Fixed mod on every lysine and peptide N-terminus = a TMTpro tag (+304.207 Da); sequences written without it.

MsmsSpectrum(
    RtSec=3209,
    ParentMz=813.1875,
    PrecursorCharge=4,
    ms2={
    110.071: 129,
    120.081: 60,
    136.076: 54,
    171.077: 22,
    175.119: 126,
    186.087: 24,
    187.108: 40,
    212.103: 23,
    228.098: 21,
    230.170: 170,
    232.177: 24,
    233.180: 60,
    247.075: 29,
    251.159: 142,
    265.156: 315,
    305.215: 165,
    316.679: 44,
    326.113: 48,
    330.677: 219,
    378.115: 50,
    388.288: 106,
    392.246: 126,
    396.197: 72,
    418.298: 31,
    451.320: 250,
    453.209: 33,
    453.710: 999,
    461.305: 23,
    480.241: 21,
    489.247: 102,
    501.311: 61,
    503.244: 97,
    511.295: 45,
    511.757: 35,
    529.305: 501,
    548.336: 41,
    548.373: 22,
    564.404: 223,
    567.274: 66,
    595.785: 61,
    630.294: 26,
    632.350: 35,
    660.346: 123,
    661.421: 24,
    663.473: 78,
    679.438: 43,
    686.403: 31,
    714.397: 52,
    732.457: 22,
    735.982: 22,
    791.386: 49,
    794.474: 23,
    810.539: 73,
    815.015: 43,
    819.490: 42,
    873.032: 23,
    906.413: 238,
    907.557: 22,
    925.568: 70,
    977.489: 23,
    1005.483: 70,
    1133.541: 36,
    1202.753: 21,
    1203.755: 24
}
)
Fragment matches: 451.320: y(1) +K | 564.404: y(2) +L | 663.473: y(3) +V | 810.539: y(4) +F | 925.568: y(5) +D | 679.438: y(6)^2+ +K | 735.982: y(7)^2+ +I | 815.015: y(9)^2+ +SA | 392.246: b(1) +S | 529.305: b(2) +H | 265.156: b(2)^2+ | 660.346: b(3) +M | 330.677: b(3)^2+ | 791.386: b(4) +M | 396.197: b(4)^2+ | 906.413: b(5) +D | 453.710: b(5)^2+ | 1005.483: b(6) +V | 503.244: b(6)^2+ | 1133.541: b(7) +Q | 567.274: b(7)^2+ | 595.785: b(8)^2+ +G | 907.557: y(5)-H2O | 511.295: b(2)-H2O | 630.294: b(9)-H2O^2+ | 501.311: a(2) | 632.350: a(3) | 977.489: a(6) | 186.087: int. QG | 247.075: int. MD | 378.115: int. MMD | 548.336: int. KD | 661.421: int. IKD | 732.457: int. AIKD | 794.474: int. KDFV | 110.071: imm(H) | 120.081: imm(F) | 305.215: intact tag
Call: SHMMDVQGSTQDSAIKDFVLK, near certain, 99%
Mods: only the fixed ones
Theoretical neutral mass: 3248.7355 Da
Mass error: -4.5 ppm
Share of listed intensity explained: 77%
Bonds covered: 16 of 20
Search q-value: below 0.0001
Protein: Protein disulfide-isomerase A4 (PDIA4, P13667)
Location: 371-391
Taxon: Homo sapiens
Order taken from the database: S9-D12, S13-A14

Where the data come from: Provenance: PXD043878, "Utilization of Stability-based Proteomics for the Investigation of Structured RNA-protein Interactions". Species: Homo sapiens. Enzyme: trypsin. Tandem mass spectra were obtained on Orbitrap Exploris 480 by means of HCD fragmentation.